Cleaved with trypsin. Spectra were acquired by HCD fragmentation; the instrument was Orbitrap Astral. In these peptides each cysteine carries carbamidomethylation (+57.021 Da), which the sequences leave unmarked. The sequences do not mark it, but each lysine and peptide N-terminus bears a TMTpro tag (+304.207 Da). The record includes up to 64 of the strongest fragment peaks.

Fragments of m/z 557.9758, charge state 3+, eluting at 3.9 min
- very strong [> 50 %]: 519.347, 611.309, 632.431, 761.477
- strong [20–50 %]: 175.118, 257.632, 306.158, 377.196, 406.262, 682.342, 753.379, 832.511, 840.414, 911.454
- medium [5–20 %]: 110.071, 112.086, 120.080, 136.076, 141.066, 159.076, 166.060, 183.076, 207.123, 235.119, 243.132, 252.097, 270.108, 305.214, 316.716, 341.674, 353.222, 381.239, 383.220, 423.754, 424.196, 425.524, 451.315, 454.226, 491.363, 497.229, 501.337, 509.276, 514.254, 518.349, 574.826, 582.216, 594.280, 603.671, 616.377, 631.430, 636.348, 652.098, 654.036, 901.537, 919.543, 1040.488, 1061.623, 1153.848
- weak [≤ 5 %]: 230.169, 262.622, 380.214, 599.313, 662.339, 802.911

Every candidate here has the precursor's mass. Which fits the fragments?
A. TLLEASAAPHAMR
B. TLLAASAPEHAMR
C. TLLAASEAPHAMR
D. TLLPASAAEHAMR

A, i.e. TLLEASAAPHAMR.

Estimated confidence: 0.99
Fragment assignments: 175.118 (y1 +R), 306.158 (y2 +M), 377.196 (y3 +A), 514.254 (y4 +H), 257.632 (y4^2+), 611.309 (y5 +P), 682.342 (y6 +A), 341.674 (y6^2+), 753.379 (y7 +A), 840.414 (y8 +S), 911.454 (y9 +A), 1040.488 (y10 +E), 406.262 (b1 +T), 519.347 (b2 +L), 632.431 (b3 +L), 761.477 (b4 +E), 832.511 (b5 +A), 919.543 (b6 +S), 1061.623 (b8 +AA), 497.229 (y4-17), 594.280 (y5-17), 501.337 (b2-18), 901.537 (b6-18), 141.066 (int. AS-18), 159.076 (int. AS), 207.123 (int. PH-28), 235.119 (int. PH), 243.132 (int. LE), 110.071 (imm. H), 112.086 (imm. R-17), 305.214 (tag ion)